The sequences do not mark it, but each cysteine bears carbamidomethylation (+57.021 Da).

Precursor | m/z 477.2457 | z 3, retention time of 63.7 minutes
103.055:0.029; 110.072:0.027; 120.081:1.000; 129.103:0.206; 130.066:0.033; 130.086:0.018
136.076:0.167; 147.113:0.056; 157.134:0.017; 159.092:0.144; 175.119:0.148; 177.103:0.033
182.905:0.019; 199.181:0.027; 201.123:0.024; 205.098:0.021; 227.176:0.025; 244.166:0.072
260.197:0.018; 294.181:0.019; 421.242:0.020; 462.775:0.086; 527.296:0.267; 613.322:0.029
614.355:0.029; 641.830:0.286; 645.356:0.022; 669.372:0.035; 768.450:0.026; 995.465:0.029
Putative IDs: {"FGGDERVYAFLR": 0.99}
Elemental formula: C66H96N18O18 | Theoretical neutral mass: 1428.7150 Da | Precursor mass error: +0.2 ppm | Protein match: Coactosin-like protein (DPMN_170267, A0A9D4DYX7) | Species: Dreissena polymorpha
Labelled peaks:
  175.12 y1
  669.37 y5
  768.45 y6
  462.78 y7++
  527.30 y8++
  613.32 y10++
  641.83 y11++
  205.10 b2
  995.47 b9
  177.10 a2
  120.08 Imm-F
  136.08 Imm-Y

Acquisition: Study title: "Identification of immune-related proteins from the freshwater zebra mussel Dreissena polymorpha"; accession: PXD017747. Sample organism: Dreissena polymorpha. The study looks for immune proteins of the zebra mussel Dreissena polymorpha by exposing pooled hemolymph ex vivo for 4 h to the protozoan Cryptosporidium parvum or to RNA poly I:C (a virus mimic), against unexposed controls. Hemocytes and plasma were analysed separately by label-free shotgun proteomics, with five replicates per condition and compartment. Digestion protease: trypsin. Acquired on Q Exactive HF.